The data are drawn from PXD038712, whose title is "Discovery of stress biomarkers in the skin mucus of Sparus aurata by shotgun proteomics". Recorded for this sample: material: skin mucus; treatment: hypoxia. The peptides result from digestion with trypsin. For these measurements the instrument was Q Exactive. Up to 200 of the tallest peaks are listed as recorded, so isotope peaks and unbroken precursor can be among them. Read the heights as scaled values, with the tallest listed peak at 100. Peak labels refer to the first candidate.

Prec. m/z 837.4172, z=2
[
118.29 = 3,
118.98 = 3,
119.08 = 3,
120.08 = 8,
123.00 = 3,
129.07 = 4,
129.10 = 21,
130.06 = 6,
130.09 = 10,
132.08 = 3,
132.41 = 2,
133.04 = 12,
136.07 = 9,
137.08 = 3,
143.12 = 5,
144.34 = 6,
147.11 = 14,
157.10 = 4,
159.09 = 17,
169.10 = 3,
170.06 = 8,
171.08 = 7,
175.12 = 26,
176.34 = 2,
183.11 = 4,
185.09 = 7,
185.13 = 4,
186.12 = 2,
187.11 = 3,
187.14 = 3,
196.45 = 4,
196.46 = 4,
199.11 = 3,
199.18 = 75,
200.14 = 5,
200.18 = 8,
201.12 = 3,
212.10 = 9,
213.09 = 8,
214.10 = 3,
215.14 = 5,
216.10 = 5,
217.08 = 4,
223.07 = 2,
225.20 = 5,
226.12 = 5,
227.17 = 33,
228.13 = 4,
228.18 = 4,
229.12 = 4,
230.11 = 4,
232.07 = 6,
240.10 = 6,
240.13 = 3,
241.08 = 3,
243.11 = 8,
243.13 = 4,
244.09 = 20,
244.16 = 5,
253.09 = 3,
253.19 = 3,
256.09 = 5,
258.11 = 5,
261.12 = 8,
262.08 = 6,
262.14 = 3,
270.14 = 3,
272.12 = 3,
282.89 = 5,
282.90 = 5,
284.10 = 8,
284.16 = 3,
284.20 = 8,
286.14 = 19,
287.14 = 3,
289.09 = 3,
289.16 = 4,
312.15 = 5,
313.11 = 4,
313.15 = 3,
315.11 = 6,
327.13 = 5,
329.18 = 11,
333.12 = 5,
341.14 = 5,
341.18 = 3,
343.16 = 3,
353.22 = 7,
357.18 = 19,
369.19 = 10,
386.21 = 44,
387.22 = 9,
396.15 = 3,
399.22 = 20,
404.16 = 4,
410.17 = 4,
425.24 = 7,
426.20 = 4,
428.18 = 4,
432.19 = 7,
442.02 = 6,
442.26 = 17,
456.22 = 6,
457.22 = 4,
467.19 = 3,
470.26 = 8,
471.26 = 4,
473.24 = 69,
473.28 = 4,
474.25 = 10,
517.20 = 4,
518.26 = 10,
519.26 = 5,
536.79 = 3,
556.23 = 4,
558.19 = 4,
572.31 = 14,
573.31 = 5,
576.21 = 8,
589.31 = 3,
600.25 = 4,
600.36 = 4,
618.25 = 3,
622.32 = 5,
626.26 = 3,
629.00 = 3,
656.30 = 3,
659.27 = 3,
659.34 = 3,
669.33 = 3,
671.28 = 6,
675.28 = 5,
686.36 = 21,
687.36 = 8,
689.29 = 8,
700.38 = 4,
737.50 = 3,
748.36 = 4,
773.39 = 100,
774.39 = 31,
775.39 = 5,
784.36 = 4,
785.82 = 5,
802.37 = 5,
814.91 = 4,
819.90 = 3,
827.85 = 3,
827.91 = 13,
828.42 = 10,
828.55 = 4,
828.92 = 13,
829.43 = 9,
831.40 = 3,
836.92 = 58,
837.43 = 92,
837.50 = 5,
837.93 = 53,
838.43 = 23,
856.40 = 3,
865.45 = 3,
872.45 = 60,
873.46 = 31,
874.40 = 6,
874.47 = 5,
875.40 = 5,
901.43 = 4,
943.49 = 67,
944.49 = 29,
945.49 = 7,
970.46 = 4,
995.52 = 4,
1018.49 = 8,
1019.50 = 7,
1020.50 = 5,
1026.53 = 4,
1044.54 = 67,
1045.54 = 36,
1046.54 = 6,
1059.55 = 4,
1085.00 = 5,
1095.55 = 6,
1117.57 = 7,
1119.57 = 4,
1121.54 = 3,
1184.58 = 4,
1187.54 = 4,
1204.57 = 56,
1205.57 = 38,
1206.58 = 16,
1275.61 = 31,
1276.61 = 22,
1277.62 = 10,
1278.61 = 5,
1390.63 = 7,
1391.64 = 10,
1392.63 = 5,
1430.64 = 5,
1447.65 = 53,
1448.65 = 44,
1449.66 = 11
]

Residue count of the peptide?
16 residues in total.

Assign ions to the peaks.
175.12 -> y1; 289.16 -> y2; 386.21 -> y3; 473.24 -> y4; 572.31 -> y5; 686.36 -> y6; 773.39 -> y7; 872.45 -> y8; 943.49 -> y9; 1044.54 -> y10; 1204.57 -> y11; 1275.61 -> y12; 1390.63 -> y13; 1447.65 -> y14; 227.17 -> b2; 284.20 -> b3; 399.22 -> b4; 470.26 -> b5; 802.37 -> b8; 901.43 -> b9; 369.19 -> y3-NH3; 456.22 -> y4-NH3; 669.33 -> y6-NH3; 1026.53 -> y10-H2O; 1187.54 -> y11-NH3; 784.36 -> b8-H2O; 970.46 -> b10-H2O; 199.18 -> a2; 442.26 -> a5; 157.10 -> int. SP-CO; 169.10 -> int. VS-H2O; 185.09 -> int. SP; 187.11 -> int. VS; 212.10 -> int. PN; 232.07 -> int. AC[Carbamidomethyl]; 244.09 -> int. GDA; 262.08 -> int. C[Carbamidomethyl]T; 284.16 -> int. VSP; 286.14 -> int. LGD; 315.11 -> int. AC[Carbamidomethyl]T-H2O; 333.12 -> int. AC[Carbamidomethyl]T; 357.18 -> int. LGDA; 404.16 -> int. AC[Carbamidomethyl]TA; 432.19 -> int. C[Carbamidomethyl]TAV; 133.04 -> imm(C(cam)); 200.18 -> a2+i; 228.18 -> b2+i; 287.14 -> int. LGD+i; 387.22 -> y3+i; 457.22 -> y4-NH3+i; 471.26 -> b5+i; 474.25 -> y4+i; 573.31 -> y5+i; 687.36 -> y6+i; 774.39 -> y7+i; 775.39 -> y7+2i; 873.46 -> y8+i; 874.47 -> y8+2i; 944.49 -> y9+i; 945.49 -> y9+2i; 1045.54 -> y10+i; 1046.54 -> y10+2i; 1205.57 -> y11+i; 1206.58 -> y11+2i; 1276.61 -> y12+i; 1277.62 -> y12+2i; 1278.61 -> y12+3i; 1391.64 -> y13+i; 1392.63 -> y13+2i; 1448.65 -> y14+i; 1449.66 -> y14+2i

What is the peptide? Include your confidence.
LLGDAC[Carbamidomethyl]TAVSNVSPNR
Confidence: 99%
Could also be: none close